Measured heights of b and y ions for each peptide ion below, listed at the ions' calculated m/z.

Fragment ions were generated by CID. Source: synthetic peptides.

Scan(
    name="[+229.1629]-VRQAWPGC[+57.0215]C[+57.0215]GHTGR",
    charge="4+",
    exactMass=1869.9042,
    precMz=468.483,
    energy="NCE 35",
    data={512.80: (100, "b7^2"), 592.81: (58, "b8^2"), 333.19: (54, "y3"), 435.76: (54, "b5^2"), 452.68: (54, "y8^2"), 701.34: (53, "b10^2"), 527.27: (49, "y5"), 513.58: (42, "b11^3"), 547.26: (41, "b12^3"), 501.21: (29, "y9^2"), 687.30: (25, "y6"), 334.47: (19, "y9^3"), 594.25: (19, "y10^2"), 672.83: (17, "b9^2"), 424.17: (15, "y7^2"), 566.27: (15, "b13^3"), 342.72: (14, "b4^2"), 175.12: (12, "y1"), 485.34: (12, "b2"), 232.14: (10, "y2"), 235.63: (10, "y4^2"), 243.17: (10, "b2^2"), 514.90: (10, "y13^3"), 629.76: (10, "y11^2"), 229.77: (8, "y6^3"), 344.15: (8, "y6^2"), 307.20: (7, "b3^2"), 329.24: (7, "b1"), 484.29: (7, "b6^2"), 870.51: (7, "b5"), 613.40: (5, "b3"), 264.14: (3, "y5^2"), 420.18: (3, "y11^3"), 684.44: (3, "b4"), 167.10: (2, "y3^2"), 302.12: (2, "y8^3"), 462.86: (2, "y12^3"), 470.25: (2, "y4"), 847.33: (2, "y7"), 904.35: (2, "y8"), 1001.40: (2, "y9")}
)

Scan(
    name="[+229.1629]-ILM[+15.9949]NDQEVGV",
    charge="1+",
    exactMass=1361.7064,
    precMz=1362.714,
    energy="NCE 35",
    data={1188.61: (100, "b8"), 1089.54: (52, "b7"), 832.44: (42, "b5"), 1245.63: (22, "b9"), 960.50: (11, "b6"), 456.34: (6, "b2"), 1020.47: (4, "y9"), 603.37: (3, "b3"), 717.42: (3, "b4")}
)

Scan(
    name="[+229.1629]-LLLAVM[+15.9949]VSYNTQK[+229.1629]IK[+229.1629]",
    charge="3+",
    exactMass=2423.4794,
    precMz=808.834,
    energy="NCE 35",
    data={376.28: (100, "y1"), 569.42: (88, "b3"), 640.46: (88, "b4"), 720.43: (81, "y8^2"), 739.53: (79, "b5"), 928.54: (74, "y12^2"), 456.34: (72, "b2"), 769.97: (63, "y9^2"), 676.92: (60, "y7^2"), 1041.62: (60, "y14^2"), 343.25: (58, "b1"), 893.02: (56, "y11^2"), 985.63: (53, "b7"), 1025.11: (49, "b14^2"), 489.36: (47, "y2"), 968.57: (47, "b13^2"), 974.68: (42, "y4"), 985.08: (40, "y13^2"), 595.39: (37, "y6^2"), 843.49: (37, "y10^2"), 538.37: (35, "y5^2"), 846.62: (30, "y3"), 886.56: (30, "b6"), 1075.72: (23, "y5"), 487.84: (21, "y4^2"), 1072.66: (19, "b8"), 1189.77: (19, "y6"), 1439.86: (16, "y8"), 423.81: (14, "y3^2"), 1352.83: (9, "y7"), 1349.77: (5, "b10"), 1538.93: (5, "y9")}
)

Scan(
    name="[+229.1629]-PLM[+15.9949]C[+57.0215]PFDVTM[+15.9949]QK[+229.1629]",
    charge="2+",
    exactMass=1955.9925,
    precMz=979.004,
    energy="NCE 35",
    data={1106.52: (100, "b7"), 851.49: (79, "y5"), 1210.63: (42, "y8"), 587.34: (29, "b3"), 747.37: (26, "b4"), 440.31: (24, "b2"), 1306.64: (24, "b9"), 376.28: (18, "y1"), 1453.67: (18, "b10"), 1370.66: (16, "y9"), 1517.70: (16, "y10"), 752.42: (15, "y4"), 1205.59: (14, "b8"), 504.33: (13, "y2"), 651.37: (7, "y3"), 991.49: (6, "b6"), 1581.73: (6, "b11"), 844.43: (3, "b5"), 966.51: (3, "y6"), 1113.58: (3, "y7"), 759.35: (2, "y10^2"), 815.90: (2, "y11^2"), 685.84: (1, "y9^2")}
)

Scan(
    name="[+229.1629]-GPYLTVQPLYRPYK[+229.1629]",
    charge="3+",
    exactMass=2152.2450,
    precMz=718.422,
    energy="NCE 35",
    data={696.91: (100, "y9^2"), 934.04: (30, "y13^2"), 636.39: (29, "y3"), 376.28: (14, "y1"), 988.57: (14, "b7"), 747.44: (13, "y10^2"), 583.35: (10, "y7^2"), 660.39: (10, "b4"), 1165.69: (10, "y7"), 761.44: (9, "b5"), 860.51: (8, "b6"), 547.31: (7, "b3"), 647.38: (7, "y8^2"), 759.44: (7, "b11^2"), 287.19: (5, "b1"), 539.34: (4, "y2"), 803.98: (4, "y11^2"), 1293.75: (3, "y8"), 318.70: (2, "y3^2"), 885.51: (2, "y12^2"), 889.50: (2, "b13^2"), 1392.82: (2, "y9"), 478.28: (1, "y5^2"), 792.49: (1, "y4"), 955.56: (1, "y5"), 1068.64: (1, "y6"), 1198.70: (1, "b9"), 1493.87: (1, "y10")}
)

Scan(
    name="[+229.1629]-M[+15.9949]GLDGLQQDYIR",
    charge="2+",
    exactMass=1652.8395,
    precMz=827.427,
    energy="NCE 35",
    data={992.52: (100, "y8"), 662.34: (49, "b4"), 451.27: (40, "y3"), 1203.59: (25, "b9"), 1277.65: (10, "y11"), 1107.54: (8, "y9"), 1479.74: (5, "b11"), 566.29: (4, "y4"), 694.35: (4, "y5"), 960.50: (4, "b7"), 377.21: (3, "b1"), 547.31: (3, "b3"), 719.36: (3, "b5"), 832.44: (3, "b6"), 1366.65: (3, "b10"), 434.23: (2, "b2"), 1088.56: (2, "b8"), 1220.63: (2, "y10"), 288.20: (1, "y2"), 935.49: (1, "y7")}
)

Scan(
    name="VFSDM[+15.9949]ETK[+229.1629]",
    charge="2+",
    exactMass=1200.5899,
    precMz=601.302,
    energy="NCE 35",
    data={478.23: (100, "y6^2"), 477.32: (80, "y2"), 551.77: (73, "y7^2"), 955.46: (59, "y6"), 376.28: (57, "y1"), 377.20: (37, "y4^2"), 753.40: (37, "y4"), 449.20: (26, "b4"), 725.28: (24, "b6"), 606.37: (22, "y3"), 247.14: (20, "b2"), 826.33: (18, "b7"), 868.43: (17, "y5"), 434.72: (12, "y5^2"), 334.18: (10, "b3"), 596.24: (4, "b5")}
)

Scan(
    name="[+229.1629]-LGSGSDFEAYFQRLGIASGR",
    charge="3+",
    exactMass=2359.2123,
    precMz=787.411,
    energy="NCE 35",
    data={807.92: (100, "y14^2"), 669.87: (81, "y12^2"), 746.39: (68, "b6"), 1009.49: (44, "y19^2"), 1093.54: (40, "b9"), 1022.50: (35, "b8"), 673.40: (20, "y7"), 844.42: (16, "b13^2"), 893.46: (14, "b7"), 560.32: (13, "y6"), 1104.63: (12, "y10"), 986.01: (11, "b16^2"), 937.46: (10, "y17^2"), 980.98: (10, "y18^2"), 343.25: (8, "b1"), 929.47: (8, "b15^2"), 1065.05: (8, "b18^2"), 544.33: (7, "b4"), 631.36: (7, "b5"), 734.39: (7, "y13^2"), 1256.60: (7, "b10"), 390.21: (5, "y4"), 865.44: (5, "y15^2"), 900.96: (5, "b14^2"), 1021.53: (5, "b17^2"), 487.31: (4, "b3"), 634.35: (4, "y11^2"), 829.50: (4, "y8"), 400.28: (3, "b2"), 503.29: (3, "y5"), 908.95: (3, "y16^2"), 319.17: (2, "y3"), 415.25: (2, "y8^2"), 552.82: (2, "y10^2"), 1403.67: (2, "b11"), 479.28: (1, "y9^2"), 957.56: (1, "y9")}
)

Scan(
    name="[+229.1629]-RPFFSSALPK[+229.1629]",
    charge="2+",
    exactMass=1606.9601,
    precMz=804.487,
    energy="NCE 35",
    data={473.33: (100, "y2"), 1135.65: (67, "b8"), 1222.70: (56, "y9"), 386.27: (25, "b1"), 376.28: (15, "y1"), 1022.56: (12, "b7"), 777.46: (11, "b4"), 586.41: (9, "y3"), 568.33: (7, "b8^2"), 744.48: (6, "y5"), 831.51: (6, "y6"), 616.85: (5, "b9^2"), 978.58: (5, "y7"), 1232.70: (5, "b9"), 657.45: (4, "y4"), 951.52: (4, "b6"), 511.78: (3, "b7^2"), 611.86: (2, "y9^2"), 630.39: (2, "b3"), 864.49: (2, "b5")}
)

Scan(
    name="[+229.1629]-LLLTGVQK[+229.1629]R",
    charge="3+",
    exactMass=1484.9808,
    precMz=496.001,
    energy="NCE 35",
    data={656.44: (100, "b8^2"), 572.37: (91, "y8^2"), 727.49: (61, "b5"), 515.83: (42, "y7^2"), 456.34: (39, "b2"), 569.42: (29, "b3"), 343.25: (26, "b1"), 670.47: (22, "b4"), 175.12: (20, "y1"), 826.56: (17, "b6"), 459.29: (14, "y6^2"), 408.77: (9, "y5^2"), 660.44: (8, "y3"), 330.72: (7, "y3^2"), 917.57: (7, "y6"), 266.69: (5, "y2^2"), 816.53: (5, "y5"), 380.26: (3, "y4^2"), 532.38: (3, "y2"), 954.62: (3, "b7"), 759.50: (1, "y4")}
)

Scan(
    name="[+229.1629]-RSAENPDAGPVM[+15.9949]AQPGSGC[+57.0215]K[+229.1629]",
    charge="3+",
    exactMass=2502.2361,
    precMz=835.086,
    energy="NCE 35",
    data={500.26: (100, "b7^2"), 771.38: (67, "b13^2"), 417.72: (44, "y6^2"), 999.51: (44, "b7"), 735.86: (42, "b12^2"), 662.35: (39, "b11^2"), 737.38: (33, "y5"), 787.43: (31, "b5"), 680.36: (28, "y4"), 593.33: (25, "y3"), 1504.74: (25, "y13"), 536.31: (22, "y2"), 1033.53: (19, "y8"), 1070.54: (19, "b8"), 673.38: (17, "b4"), 1127.56: (17, "b9"), 376.28: (14, "y1"), 752.88: (14, "y13^2"), 858.92: (14, "y15^2"), 717.36: (11, "y12^2"), 955.97: (11, "b17^2"), 962.49: (11, "y7"), 1323.69: (11, "b11"), 1669.82: (11, "b14"), 394.22: (8, "b5^2"), 473.30: (8, "b2"), 564.29: (8, "b9^2"), 612.81: (8, "b10^2"), 688.85: (8, "y11^2"), 912.45: (8, "b16^2"), 915.94: (8, "y16^2"), 1180.57: (8, "y9"), 337.20: (6, "b4^2"), 386.27: (6, "b1"), 442.74: (6, "b6^2"), 544.34: (6, "b3"), 883.94: (6, "b15^2"), 884.48: (6, "b6"), 984.48: (6, "b18^2"), 810.39: (3, "y14^2"), 1541.76: (3, "b13")}
)